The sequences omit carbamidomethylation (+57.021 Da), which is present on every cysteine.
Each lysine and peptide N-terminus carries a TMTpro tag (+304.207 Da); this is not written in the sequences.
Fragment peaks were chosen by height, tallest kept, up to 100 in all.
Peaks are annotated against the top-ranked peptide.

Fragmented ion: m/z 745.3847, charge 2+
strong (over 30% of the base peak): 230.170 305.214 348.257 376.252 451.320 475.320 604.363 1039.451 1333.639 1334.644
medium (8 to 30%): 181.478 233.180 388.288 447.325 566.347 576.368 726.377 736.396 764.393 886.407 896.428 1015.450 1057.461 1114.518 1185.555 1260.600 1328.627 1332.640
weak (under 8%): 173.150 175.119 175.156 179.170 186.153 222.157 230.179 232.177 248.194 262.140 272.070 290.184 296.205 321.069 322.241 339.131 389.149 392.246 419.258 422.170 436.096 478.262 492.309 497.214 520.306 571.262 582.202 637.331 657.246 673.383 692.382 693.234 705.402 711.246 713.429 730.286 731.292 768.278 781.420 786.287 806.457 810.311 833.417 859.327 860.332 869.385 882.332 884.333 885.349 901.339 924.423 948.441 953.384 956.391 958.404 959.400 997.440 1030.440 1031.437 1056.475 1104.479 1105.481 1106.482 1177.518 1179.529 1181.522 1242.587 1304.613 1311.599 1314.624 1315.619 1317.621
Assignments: 451.32 [y_1 +K], 566.35 [y_2 +D], 726.38 [y_3 +C], 886.41 [y_4 +C], 1015.45 [y_5 +E], 1114.52 [y_6 +V], 376.25 [b_1 +A], 475.32 [b_2 +V], 604.36 [b_3 +E], 764.39 [b_4 +C], 924.42 [b_5 +C], 1039.45 [b_6 +D], 869.39 [y_4-NH3], 997.44 [y_5-H2O], 348.26 [a_1], 447.33 [a_2], 576.37 [a_3], 736.40 [a_4], 896.43 [a_5], 321.07 [int CC], 389.15 [int VEC], 436.10 [int CCD], 305.21 [intact tag]
Best match: AVECCDK
Reliability: 0.99
Competing matches: -
Modified residues: only the fixed ones
Molecular formula: C49[13C]14H106N12[15N]4O20S2
Precursor error: -0.9 ppm
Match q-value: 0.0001

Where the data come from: Species in the dataset: Homo sapiens and Mus musculus. Conditions of this sample: run type: fraction series; material: hippocampus; tmt channels: wild type and Crbn knockout mice (4 each); fraction: 14. Protease used: trypsin. The instrument was Orbitrap Eclipse, and the fragmentation method was HCD.